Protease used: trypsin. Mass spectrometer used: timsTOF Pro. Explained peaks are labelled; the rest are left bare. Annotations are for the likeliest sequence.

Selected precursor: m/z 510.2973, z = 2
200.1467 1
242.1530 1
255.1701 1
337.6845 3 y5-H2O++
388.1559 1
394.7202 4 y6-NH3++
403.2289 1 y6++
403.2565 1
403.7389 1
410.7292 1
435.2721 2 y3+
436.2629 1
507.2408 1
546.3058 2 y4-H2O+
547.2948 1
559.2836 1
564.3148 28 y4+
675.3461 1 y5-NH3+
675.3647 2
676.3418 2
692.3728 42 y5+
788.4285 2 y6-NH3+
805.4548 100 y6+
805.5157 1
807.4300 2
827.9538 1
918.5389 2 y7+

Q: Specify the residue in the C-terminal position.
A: The residue is arginine (R).

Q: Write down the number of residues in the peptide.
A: Number of residues: 8.

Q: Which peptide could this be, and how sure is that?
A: TILQEFIR - 99%

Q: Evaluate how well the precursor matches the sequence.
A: We calculate m/z 510.2978, so the error is -1.1 ppm.